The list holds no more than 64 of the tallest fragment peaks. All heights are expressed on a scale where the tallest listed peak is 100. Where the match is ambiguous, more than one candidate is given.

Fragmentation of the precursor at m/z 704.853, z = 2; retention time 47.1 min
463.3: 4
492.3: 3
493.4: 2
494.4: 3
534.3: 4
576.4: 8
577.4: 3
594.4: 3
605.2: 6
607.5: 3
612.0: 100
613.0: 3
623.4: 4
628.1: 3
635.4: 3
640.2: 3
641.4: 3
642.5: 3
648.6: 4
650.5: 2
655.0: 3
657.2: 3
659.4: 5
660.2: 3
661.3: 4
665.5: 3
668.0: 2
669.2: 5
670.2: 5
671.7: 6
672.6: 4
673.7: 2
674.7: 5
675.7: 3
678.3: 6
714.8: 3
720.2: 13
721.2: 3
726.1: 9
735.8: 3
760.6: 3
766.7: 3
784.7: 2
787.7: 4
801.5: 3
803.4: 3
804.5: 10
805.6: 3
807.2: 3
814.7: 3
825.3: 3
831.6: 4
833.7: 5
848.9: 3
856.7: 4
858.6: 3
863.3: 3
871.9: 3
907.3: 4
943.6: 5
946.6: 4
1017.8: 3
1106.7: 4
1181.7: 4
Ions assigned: 463.3 = y(4), 576.4 = y(5) +L, 804.5 = y(7) +DI, 612.0 = y(10) 2+ +VYR, 720.2 = b(6), 946.6 = b(8) +IL, 1017.8 = b(9) +A, 721.2 = b(6) isotope
Candidate: ADVYRDILAC[+57.0215]GR [near certain, 99%]
Elemental formula: C59H97N19O19S; Backbone bonds with an ion: 6 of 11; Observed mass: 1407.691 Da; Stretches of unproven order: A1-D2, V3-R5, C10-R12

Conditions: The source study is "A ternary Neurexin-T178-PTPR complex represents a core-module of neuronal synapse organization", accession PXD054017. The study's record names Mus musculus and Rattus norvegicus. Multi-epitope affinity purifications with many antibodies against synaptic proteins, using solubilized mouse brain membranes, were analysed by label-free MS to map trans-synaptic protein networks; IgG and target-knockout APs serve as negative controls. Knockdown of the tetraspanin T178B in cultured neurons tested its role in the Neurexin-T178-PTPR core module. Conditions of this sample: material: brain membrane fraction; treatment: affinity purification with anti-RTN4R; method: Orbitrap Elite, CID top10. The proteins underwent trypsin digestion. Fragment tolerance: 0.5 m/z.